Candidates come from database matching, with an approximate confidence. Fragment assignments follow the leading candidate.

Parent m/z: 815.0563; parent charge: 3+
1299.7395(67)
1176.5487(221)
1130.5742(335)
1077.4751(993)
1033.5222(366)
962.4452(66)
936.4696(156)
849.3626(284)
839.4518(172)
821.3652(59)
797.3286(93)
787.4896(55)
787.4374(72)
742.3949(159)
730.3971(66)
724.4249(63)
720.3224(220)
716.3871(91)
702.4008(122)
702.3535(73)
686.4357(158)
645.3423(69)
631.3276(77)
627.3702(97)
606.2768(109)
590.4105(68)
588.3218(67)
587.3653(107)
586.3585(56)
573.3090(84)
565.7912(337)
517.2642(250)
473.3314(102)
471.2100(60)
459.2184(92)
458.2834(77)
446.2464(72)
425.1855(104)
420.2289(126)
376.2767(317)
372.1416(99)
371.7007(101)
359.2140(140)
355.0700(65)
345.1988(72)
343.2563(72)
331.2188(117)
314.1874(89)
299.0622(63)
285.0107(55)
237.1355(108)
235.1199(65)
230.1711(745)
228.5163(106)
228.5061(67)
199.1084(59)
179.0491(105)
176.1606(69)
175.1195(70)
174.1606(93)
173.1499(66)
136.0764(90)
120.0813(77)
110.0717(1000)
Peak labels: 179.05 -> y1 +C[Carbamidomethyl], 936.47 -> y6, 1033.52 -> y7 +P, 517.26 -> y7^2, 1130.57 -> y8 +P, 565.79 -> y8^2, 359.21 -> b1 +[TMT6plex]-E, 446.25 -> b2 +S, 606.28 -> b3 +C[Carbamidomethyl], 720.32 -> b4 +N, 849.36 -> b5 +E, 962.45 -> b6 +I, 1077.48 -> b7 +D, 1176.55 -> b8 +V, 331.22 -> a1, 821.37 -> a5, 235.12 -> HP internal, 237.14 -> VH internal, 588.32 -> K[TMT6plex]DD internal, 627.37 -> PGK[TMT6plex]D internal, 645.34 -> GK[TMT6plex]DD internal, 724.42 -> PPGK[TMT6plex]D internal, 742.39 -> PGK[TMT6plex]DD internal, 839.45 -> PPGK[TMT6plex]DD internal, 110.07 -> H immonium, 230.17 -> whole tag
First choice: [TMT6plex]-ESC[Carbamidomethyl]NEIDVHPPGK[TMT6plex]DDLC[Carbamidomethyl]
P(correct): 0.99
Modifications: a TMT 6/10/11-plex tag on the N-terminus, carbamidomethylation on C3, a TMT 6/10/11-plex tag on K13 and carbamidomethylation on C17
Elemental formula: C96[13C]8H165N25[15N]2O36S2
Theoretical neutral mass: 2442.1561 Da
Share of listed intensity explained: 65%
Backbone bonds with an ion: 12 of 16
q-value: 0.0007
Source protein: Long-chain-fatty-acid--CoA ligase 1 (FAA1, P30624)
Protein positions: 249-265
Protein's organism: Saccharomyces cerevisiae
Measured neutral mass: 2442.147 Da

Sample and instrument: The specimen is from Saccharomyces cerevisiae. Experimental condition: strain: BY4743 (diploid); material: isolated nuclei. Digestion of the proteins employed trypsin. Analysis was carried out on Q Exactive.